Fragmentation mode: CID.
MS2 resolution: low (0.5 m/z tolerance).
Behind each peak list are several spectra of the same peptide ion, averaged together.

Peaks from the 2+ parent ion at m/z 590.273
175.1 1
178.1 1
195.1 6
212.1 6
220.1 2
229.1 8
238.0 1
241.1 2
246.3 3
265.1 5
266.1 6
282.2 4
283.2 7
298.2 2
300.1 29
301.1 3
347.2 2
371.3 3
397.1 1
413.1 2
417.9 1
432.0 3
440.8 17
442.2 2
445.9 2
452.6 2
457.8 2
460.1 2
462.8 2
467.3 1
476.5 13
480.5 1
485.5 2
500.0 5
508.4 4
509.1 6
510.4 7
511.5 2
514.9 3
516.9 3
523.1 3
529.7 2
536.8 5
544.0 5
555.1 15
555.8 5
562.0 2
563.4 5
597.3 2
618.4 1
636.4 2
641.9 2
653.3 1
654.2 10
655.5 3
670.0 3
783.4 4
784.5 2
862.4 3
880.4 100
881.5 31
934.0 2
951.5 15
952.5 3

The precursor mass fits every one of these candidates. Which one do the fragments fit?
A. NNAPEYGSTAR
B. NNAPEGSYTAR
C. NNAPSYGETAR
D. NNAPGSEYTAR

B, NNAPEGSYTAR. How many b and y ions match? 13 for A, 16 for B, 12 for C and 14 for D.

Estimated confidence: 99%
Peak assignments: y1 = 175.1 | b2-17 = 212.1 | b2 = 229.1 | y2 = 246.3 | b3-18 = 282.2 | b3-17 = 283.2 | b3 = 300.1 | y3 = 347.2 | y8^2+ = 440.8 | y9^2+ = 476.5 | y4 = 510.4 | y4 M+1 = 511.5 | y6 = 654.2 | y7 = 783.4 | y7 M+1 = 784.5 | y8-18 = 862.4 | y8 = 880.4 | y8 M+1 = 881.5 | y9 = 951.5 | y9 M+1 = 952.5